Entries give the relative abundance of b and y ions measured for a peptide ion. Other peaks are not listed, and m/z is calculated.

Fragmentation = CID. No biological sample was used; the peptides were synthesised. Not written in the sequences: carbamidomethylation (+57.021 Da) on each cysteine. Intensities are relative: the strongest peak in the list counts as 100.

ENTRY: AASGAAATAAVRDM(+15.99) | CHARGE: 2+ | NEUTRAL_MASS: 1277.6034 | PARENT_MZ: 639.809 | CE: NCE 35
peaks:
281.08(19) <y2+>
287.14(2) <b4+>
358.17(10) <b5+>
425.71(2) <y8++>
429.21(16) <b6+>
437.18(100) <y3+>
496.75(2) <y10++>
500.25(28) <b7+>
525.26(5) <y11++>
536.25(59) <y4+>
557.29(14) <b13++>
568.77(15) <y12++>
601.29(24) <b8+>
604.29(6) <y13++>
607.29(85) <y5+>
672.33(24) <b9+>
678.32(50) <y6+>
743.37(33) <b10+>
779.37(64) <y7+>
842.44(52) <b11+>
850.41(48) <y8+>
921.45(32) <y9+>
992.48(4) <y10+>
998.54(51) <b12+>
1049.50(2) <y11+>
1113.56(11) <b13+>
1136.54(1) <y12+>
//

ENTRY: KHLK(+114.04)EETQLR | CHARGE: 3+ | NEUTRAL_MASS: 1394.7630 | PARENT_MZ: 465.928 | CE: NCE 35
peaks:
175.12(12) <y1+>
190.13(1) <b3++>
208.63(3) <y3++>
259.16(2) <y4++>
266.16(13) <b2+>
288.20(22) <y2+>
311.20(19) <b4++>
323.68(3) <y5++>
375.72(36) <b5++>
379.25(42) <b3+>
388.20(38) <y6++>
416.26(43) <y3+>
440.24(74) <b6++>
490.76(20) <b7++>
509.27(100) <y7++>
517.31(80) <y4+>
554.79(31) <b8++>
565.81(58) <y8++>
611.33(13) <b9++>
621.38(9) <b4+>
634.34(82) <y9++>
646.35(37) <y5+>
750.43(10) <b5+>
775.39(26) <y6+>
1017.53(3) <y7+>
//

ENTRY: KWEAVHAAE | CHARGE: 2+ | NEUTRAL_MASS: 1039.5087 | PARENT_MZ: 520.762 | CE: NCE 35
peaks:
148.06(2) <y1+>
219.10(7) <y2+>
258.13(3) <b4++>
290.13(6) <y3+>
299.15(2) <y6++>
315.18(4) <b2+>
376.20(69) <b6++>
411.72(100) <b7++>
427.19(31) <y4+>
444.22(5) <b3+>
447.24(86) <b8++>
456.71(10) <y8++>
515.26(1) <b4+>
526.26(2) <y5+>
597.30(16) <y6+>
614.33(33) <b5+>
726.34(22) <y7+>
751.39(31) <b6+>
822.43(18) <b7+>
893.46(4) <b8+>
912.42(65) <y8+>
//

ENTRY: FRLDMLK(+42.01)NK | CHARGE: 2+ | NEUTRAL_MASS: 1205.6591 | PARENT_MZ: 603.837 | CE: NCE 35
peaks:
261.16(22) <y2+>
304.18(10) <b2+>
395.71(6) <y6++>
417.26(5) <b3+>
431.26(20) <y3+>
473.76(6) <b7++>
530.30(4) <y8++>
530.78(2) <b8++>
532.29(76) <b4+>
544.35(10) <y4+>
663.33(21) <b5+>
675.39(56) <y5+>
776.41(59) <b6+>
790.41(9) <y6+>
903.50(22) <y7+>
946.52(100) <b7+>
1059.60(1) <y8+>
1060.56(41) <b8+>
//

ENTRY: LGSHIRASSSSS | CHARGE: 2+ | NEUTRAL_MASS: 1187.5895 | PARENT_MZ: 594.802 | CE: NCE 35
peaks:
193.08(5) <y2+>
258.14(3) <b3+>
341.16(2) <y7++>
367.15(10) <y4+>
368.22(3) <b7++>
395.20(13) <b4+>
397.70(3) <y8++>
411.73(10) <b8++>
454.18(11) <y5+>
455.25(19) <b9++>
466.23(52) <y9++>
498.76(51) <b10++>
508.29(43) <b5+>
509.75(52) <y10++>
525.22(29) <y6+>
538.26(41) <y11++>
542.28(100) <b11++>
664.39(21) <b6+>
681.32(56) <y7+>
735.43(21) <b7+>
794.40(38) <y8+>
822.46(17) <b8+>
909.49(11) <b9+>
931.46(6) <y9+>
996.52(10) <b10+>
1018.49(5) <y10+>
1075.51(5) <y11+>
//

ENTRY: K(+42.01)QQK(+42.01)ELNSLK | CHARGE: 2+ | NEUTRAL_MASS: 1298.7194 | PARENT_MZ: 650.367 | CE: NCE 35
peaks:
260.20(14) <y2+>
287.68(1) <y5++>
299.17(46) <b2+>
347.23(31) <y3+>
363.69(3) <b5++>
420.23(5) <b6++>
427.23(18) <b3+>
437.26(1) <y7++>
461.27(51) <y4+>
477.26(5) <b7++>
501.28(5) <y8++>
520.77(13) <b8++>
565.31(13) <y9++>
574.36(47) <y5+>
577.31(10) <b9++>
597.34(33) <b4+>
703.40(58) <y6+>
726.38(38) <b5+>
839.46(34) <b6+>
873.50(49) <y7+>
953.51(27) <b7+>
1001.56(100) <y8+>
1040.54(18) <b8+>
1129.62(10) <y9+>
1153.62(24) <b9+>
//

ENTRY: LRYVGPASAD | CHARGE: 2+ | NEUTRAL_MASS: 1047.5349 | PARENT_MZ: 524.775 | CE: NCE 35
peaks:
205.08(8) <y2+>
270.19(5) <b2+>
292.11(5) <y3+>
343.70(1) <b6++>
363.15(2) <y4+>
379.22(2) <b7++>
422.74(14) <b8++>
433.26(11) <b3+>
458.26(100) <b9++>
460.20(13) <y5+>
468.23(6) <y9++>
517.23(27) <y6+>
532.32(19) <b4+>
589.35(9) <b5+>
616.29(6) <y7+>
686.40(2) <b6+>
757.44(19) <b7+>
779.36(6) <y8+>
844.47(22) <b8+>
915.50(5) <b9+>
//

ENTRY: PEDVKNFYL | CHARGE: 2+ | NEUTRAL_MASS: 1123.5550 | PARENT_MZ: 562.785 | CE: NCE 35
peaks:
227.10(27) <b2+>
295.17(27) <y2+>
342.13(33) <b3+>
342.69(4) <y5++>
415.71(7) <b7++>
441.20(51) <b4+>
442.23(9) <y3+>
449.74(4) <y7++>
497.24(100) <b8++>
569.29(9) <b5+>
683.34(11) <b6+>
684.37(31) <y5+>
783.44(20) <y6+>
830.40(42) <b7+>
898.47(73) <y7+>
993.47(24) <b8+>
1027.51(16) <y8+>
//

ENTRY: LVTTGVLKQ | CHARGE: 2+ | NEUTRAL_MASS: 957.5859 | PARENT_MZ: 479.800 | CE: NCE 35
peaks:
147.08(18) <y1+>
213.16(33) <b2+>
244.17(2) <y4++>
275.17(14) <y2+>
314.21(8) <b3+>
373.72(12) <y7++>
388.26(14) <y3+>
406.77(4) <b8++>
415.26(10) <b4+>
423.26(16) <y8++>
472.28(8) <b5+>
487.32(6) <y4+>
544.35(24) <y5+>
571.34(13) <b6+>
645.39(34) <y6+>
684.43(20) <b7+>
746.44(100) <y7+>
812.52(48) <b8+>
845.51(4) <y8+>
//

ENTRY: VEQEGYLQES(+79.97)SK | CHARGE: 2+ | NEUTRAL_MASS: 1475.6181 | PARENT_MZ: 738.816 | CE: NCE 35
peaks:
229.12(12) <b2+>
234.14(5) <y2+>
357.18(24) <b3+>
386.17(1) <y6++>
401.14(26) <y3+>
467.70(4) <y7++>
486.22(27) <b4+>
496.21(7) <y8++>
530.19(20) <y4+>
543.24(20) <b5+>
560.73(21) <y9++>
624.76(100) <y10++>
658.24(18) <y5+>
689.28(1) <y11++>
706.30(64) <b6+>
771.33(96) <y6+>
819.39(34) <b7+>
934.39(41) <y7+>
947.45(31) <b8+>
991.41(95) <y8+>
1076.49(21) <b9+>
1120.46(28) <y9+>
1248.51(5) <y10+>
1330.52(2) <b11+>
//

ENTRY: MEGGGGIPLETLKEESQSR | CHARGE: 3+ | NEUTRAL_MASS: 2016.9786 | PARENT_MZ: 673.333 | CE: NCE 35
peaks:
261.09(5) <b2+>
602.26(2) <b7+>
708.87(16) <y12++>
765.41(3) <y13++>
793.92(5) <y14++>
822.43(7) <y15++>
850.94(7) <y16++>
879.46(100) <y17++>
943.98(14) <y18++>
//